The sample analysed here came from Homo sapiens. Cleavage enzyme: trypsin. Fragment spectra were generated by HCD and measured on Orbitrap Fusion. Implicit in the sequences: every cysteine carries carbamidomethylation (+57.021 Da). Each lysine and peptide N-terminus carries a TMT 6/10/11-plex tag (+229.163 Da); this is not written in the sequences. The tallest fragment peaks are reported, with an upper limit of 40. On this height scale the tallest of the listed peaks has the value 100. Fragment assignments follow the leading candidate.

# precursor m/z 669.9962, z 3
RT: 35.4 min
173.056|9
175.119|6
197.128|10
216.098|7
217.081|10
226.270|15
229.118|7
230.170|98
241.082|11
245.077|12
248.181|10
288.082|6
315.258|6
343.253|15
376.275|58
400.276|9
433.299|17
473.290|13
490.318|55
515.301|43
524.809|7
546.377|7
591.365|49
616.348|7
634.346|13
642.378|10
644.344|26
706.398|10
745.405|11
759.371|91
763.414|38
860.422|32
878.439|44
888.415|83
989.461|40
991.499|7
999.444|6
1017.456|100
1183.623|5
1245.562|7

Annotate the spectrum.
int(GD) at 173.056; int(TN) at 216.098; int(DT) at 217.081; int(ID) at 229.118; cleaved tag at 230.170; int(DE) at 245.077; int(DGD) at 288.082; a1+ at 315.258; b1+ at 343.253; y1+ at 376.275; b2+ at 400.276; y2-NH3+ at 473.290; y2+ at 490.318; b3+ at 515.301; y3+ at 591.365; a4+ at 616.348; b4+ at 644.344; y4+ at 706.398; y5-H2O+ at 745.405; b5+ at 759.371; y5+ at 763.414; y6-H2O+ at 860.422; y6+ at 878.439; b6+ at 888.415; a7+ at 989.461; b7-H2O+ at 999.444; b7+ at 1017.456; b9+ at 1245.562

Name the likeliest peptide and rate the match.
LGDEDEEIDGDTNK [very high, 99%]

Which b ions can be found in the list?
b1, b2, b3, b4, b5, b6, b7 and b9.

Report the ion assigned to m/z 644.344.
m/z 644.344 represents b4+, namely the first 4 residues (LGDE), charge 1+.